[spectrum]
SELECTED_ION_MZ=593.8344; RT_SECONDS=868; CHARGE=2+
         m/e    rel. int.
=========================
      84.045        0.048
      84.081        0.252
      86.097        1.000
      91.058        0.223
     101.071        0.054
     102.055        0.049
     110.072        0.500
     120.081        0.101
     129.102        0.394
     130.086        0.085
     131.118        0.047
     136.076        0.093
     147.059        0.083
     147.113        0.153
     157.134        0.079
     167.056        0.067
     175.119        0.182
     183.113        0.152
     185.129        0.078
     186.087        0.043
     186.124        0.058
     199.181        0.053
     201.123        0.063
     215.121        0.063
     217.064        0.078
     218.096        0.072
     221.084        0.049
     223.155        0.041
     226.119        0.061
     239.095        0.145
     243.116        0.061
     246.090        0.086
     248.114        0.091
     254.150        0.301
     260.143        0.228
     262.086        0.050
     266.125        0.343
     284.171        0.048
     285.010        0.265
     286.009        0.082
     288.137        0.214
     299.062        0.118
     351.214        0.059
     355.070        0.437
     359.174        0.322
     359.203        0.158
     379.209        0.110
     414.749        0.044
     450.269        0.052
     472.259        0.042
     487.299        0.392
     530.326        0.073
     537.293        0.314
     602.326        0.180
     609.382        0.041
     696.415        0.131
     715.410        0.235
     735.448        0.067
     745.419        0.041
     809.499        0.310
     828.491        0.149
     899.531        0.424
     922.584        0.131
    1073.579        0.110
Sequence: IC[+71.0371]ALLDKPSR
Assignment confidence: 0.90
PTMs: propionamide on C2; Formula: C51H91N15O15S; Calculated mass: 1185.6540 Da; Bond coverage: 8 of 9; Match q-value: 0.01; Protein match: Hypoxanthine phosphoribosyltransferase (hprT, F4LRC2); Position in protein: 126-135; Species: Tepidanaerobacter acetatoxydans; Measured neutral mass: 1185.654 Da; Stretches of unproven order: P8-S9
Peak identities: 84.081 -> immonium K-NH3, 86.097 -> immonium L/I, 157.134 -> internal AL-CO, 175.119 -> y1, 185.129 -> internal AL, 218.096 -> internal C[+71.0371]A-CO, 246.090 -> internal C[+71.0371]A, 260.143 -> a2, 288.137 -> b2, 359.174 -> b3, 359.203 -> y3, 414.749 -> y7²⁺, 450.269 -> y8²⁺, 472.259 -> b4, 487.299 -> y4, 537.293 -> y9²⁺, 602.326 -> y5, 715.410 -> y6, 828.491 -> y7, 899.531 -> y8, 1073.579 -> y9

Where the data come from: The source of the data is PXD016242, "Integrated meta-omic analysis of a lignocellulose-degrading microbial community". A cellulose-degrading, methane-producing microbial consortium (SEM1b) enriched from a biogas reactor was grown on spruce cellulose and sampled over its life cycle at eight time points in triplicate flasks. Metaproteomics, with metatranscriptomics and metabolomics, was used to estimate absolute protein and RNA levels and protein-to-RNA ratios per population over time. Recorded for this sample: organism: SEM1b microbial consortium (Ruminiclostridium thermocellum, Coprothermobacter proteolyticus, Methanothermobacter thermautotrophicus and others); material: cells from culture; medium: spruce cellulose medium; time: 13 h. enzyme=trypsin. Acquired on Q Exactive with HCD.